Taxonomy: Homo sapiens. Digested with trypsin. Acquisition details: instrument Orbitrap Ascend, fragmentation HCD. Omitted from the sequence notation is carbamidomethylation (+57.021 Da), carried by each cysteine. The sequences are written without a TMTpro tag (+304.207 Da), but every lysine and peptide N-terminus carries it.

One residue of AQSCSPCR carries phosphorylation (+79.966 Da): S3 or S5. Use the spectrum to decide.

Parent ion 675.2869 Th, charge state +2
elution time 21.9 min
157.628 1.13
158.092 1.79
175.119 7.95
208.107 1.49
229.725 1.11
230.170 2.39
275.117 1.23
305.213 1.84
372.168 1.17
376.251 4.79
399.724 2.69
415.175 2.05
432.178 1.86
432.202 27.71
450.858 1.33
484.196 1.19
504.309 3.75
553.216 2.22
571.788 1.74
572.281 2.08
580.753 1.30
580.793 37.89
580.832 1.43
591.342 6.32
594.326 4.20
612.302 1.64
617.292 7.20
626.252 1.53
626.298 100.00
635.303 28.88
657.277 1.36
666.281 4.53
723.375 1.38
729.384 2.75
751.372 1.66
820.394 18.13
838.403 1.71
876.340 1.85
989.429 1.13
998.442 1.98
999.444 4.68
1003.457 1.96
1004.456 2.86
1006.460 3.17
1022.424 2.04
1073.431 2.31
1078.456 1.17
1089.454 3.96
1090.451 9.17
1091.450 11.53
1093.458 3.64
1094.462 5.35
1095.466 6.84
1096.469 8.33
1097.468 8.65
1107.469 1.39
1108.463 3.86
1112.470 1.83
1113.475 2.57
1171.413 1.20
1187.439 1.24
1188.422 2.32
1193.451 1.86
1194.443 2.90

With the modification at S5, the peptide reads AQSCS[Phospho]PCR. Placement on S5 fits b(3) at 591.342 and b(4) at 751.372; placement on S3 does not.

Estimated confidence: 99%
Interpreted peaks: 626.30 is precursor-H3PO4 2+, 432.20 is y(3), 820.39 is b(5)-H3PO4, 175.12 is y(1), 591.34 is b(3), 376.25 is b(1), 666.28 is precursor-H2O 2+, 504.31 is b(2), 415.18 is y(3)-NH3, 876.34 is y(7)-H3PO4, 305.21 is tag ion, 158.09 is y(1)-NH3, 751.37 is b(4), 723.38 is a(4)